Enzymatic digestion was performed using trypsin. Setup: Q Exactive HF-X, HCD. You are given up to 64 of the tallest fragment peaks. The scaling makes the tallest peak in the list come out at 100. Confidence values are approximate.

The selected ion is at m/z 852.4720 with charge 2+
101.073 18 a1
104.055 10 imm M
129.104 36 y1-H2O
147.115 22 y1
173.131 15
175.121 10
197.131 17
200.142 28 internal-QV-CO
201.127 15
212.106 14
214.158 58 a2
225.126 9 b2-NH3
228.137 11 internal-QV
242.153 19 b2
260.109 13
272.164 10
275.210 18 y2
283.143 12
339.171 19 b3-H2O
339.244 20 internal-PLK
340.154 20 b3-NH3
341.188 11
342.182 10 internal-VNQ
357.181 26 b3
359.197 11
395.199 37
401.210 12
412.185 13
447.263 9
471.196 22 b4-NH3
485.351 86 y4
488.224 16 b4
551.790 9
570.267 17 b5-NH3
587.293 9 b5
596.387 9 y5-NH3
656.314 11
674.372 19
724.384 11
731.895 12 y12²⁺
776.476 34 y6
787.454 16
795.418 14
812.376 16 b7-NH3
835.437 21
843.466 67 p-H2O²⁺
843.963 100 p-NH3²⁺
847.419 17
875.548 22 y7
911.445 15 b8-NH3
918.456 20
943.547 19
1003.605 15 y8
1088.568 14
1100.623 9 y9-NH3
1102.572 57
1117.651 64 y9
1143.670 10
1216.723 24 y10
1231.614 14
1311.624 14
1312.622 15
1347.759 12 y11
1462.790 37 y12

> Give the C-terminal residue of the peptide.
Lysine (K).

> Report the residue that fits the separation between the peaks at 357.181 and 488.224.
The gap amounts to 131.043; the matching residue is methionine (M) at residue mass 131.040.

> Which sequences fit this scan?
{"QIDMVNQVYQPLKK": "99%"}